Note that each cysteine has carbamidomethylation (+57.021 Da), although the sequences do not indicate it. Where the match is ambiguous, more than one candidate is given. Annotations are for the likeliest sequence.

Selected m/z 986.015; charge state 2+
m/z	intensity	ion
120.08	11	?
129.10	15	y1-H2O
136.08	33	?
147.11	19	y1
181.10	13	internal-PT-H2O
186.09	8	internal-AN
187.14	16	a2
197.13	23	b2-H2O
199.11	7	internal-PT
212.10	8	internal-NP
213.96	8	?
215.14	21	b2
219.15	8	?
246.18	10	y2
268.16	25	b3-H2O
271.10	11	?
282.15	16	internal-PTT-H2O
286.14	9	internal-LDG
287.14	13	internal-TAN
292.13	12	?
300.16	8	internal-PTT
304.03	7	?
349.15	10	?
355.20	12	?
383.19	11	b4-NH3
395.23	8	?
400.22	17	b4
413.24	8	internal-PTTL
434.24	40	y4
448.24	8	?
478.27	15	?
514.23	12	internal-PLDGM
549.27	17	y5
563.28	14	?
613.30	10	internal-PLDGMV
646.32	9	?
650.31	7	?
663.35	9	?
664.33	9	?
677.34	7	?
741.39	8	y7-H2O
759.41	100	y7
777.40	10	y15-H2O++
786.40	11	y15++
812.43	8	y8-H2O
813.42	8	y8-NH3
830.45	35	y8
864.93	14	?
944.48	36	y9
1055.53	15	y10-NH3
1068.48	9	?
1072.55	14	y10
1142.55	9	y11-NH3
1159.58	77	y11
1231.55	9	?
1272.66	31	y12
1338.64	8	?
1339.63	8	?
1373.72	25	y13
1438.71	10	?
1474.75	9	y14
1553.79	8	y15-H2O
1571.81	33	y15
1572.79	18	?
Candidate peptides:
1) LTANPTTLSQNAPLDGMVK, 0.99
PTMs: none
Calculated mass: 1970.0143 Da
Intensity explained: 73%
Protein: Outer membrane protein (HCBAA847_0926, A0AAI8MMS9)
Species: Helicobacter cinaedi
Observed mass: 1970.015 Da

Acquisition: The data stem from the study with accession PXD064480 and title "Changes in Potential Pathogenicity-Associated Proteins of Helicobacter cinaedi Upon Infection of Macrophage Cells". The biological source of the sample is Helicobacter cinaedi CCUG 18818 = ATCC BAA-847. Conditions of this sample: strain: ATCC BAA-847. The proteins had been digested by trypsin. Recorded on Q Exactive HF.